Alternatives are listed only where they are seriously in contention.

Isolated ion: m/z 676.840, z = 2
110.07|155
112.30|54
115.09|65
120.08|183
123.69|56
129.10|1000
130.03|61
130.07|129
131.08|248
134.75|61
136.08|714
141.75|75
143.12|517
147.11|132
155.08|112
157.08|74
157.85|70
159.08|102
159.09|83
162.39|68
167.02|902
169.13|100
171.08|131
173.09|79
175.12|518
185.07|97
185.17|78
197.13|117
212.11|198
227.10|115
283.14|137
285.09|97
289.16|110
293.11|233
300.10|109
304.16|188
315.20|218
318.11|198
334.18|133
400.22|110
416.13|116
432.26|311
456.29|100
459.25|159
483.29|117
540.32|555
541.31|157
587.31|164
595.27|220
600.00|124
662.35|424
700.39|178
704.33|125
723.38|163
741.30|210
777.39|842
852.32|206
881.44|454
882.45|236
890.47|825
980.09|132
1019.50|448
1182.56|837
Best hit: AVYELDTEKER (confident, 99%)
Mods: none
Formula: C58H93N15O22
Calculated mass: 1351.6620 Da
Explained intensity: 39%
Bond coverage: 8 of 10
Protein match: E3 ubiquitin-protein ligase RNF113A (RNF113A, O15541)
Position in protein: 118-128
Neutral mass: 1351.665 Da
Order taken from the database: A1-V2, T7-E8
Annotated peaks: 175.12: y1; 304.16: y2; 432.26: y3; 662.35: y5; 777.39: y6; 890.47: y7; 1019.50: y8; 1182.56: y9; 334.18: b3; 143.12: a2; 136.08: imm(Y)

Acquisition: Organism: Homo sapiens. Fragmentation technique: HCD.